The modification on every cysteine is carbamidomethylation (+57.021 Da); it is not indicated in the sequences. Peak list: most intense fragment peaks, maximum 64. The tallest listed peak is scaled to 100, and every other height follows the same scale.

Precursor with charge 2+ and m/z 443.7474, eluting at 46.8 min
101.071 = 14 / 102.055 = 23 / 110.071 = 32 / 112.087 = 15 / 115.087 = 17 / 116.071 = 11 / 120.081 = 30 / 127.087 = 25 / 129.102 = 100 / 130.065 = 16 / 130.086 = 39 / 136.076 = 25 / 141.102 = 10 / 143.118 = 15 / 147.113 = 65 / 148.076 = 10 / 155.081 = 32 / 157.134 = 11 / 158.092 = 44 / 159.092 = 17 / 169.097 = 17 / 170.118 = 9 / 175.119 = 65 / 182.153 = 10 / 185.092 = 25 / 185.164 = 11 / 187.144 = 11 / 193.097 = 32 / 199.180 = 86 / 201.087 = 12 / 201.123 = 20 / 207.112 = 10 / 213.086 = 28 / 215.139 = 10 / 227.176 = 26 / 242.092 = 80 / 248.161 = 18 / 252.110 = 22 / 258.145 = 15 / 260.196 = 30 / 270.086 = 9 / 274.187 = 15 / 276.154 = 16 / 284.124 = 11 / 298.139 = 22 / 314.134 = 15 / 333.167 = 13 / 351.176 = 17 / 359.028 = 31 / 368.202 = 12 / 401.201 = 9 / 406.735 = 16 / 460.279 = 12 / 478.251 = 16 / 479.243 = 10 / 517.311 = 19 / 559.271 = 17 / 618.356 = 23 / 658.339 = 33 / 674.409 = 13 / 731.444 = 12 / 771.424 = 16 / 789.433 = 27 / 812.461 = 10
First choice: PDTLAELK (confidence 99%)
Chemical formula: C39H67N9O14; Error: -0.6 ppm; Explained intensity: 26%; Bonds covered: 6 of 7; Observed mass: 885.480 Da; Cleavage: one end was not made by the enzyme; Stretches of unproven order: A5-E6
Fragment matches: 102.06 -> imm(E); 129.10 -> y1-H2O; 130.09 -> y1-NH3; 147.11 -> y1; 185.09 -> a2; 213.09 -> b2; 260.20 -> y2; 314.13 -> b3; 460.28 -> y4; 674.41 -> y6; 771.42 -> y7-H2O; 789.43 -> y7

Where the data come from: Taxonomy: Chlorella vulgaris. Pellets bead-homogenised in TRIS/NaCl/TCEP buffer with CHAPS rinse; acetone precipitation, TCEP reduction, iodoacetamide alkylation, trypsin digestion, C18 stage-tip desalting; nano-LC reversed-phase C18 245 min gradient on Q Exactive, DDA Top10 HCD, label-free. Sample details: material: whole cells; treatment: spark discharge; extract: pellet; time: directly processed. Proteins were proteolysed with trypsin. Fragmentation: HCD; instrument: Q Exactive.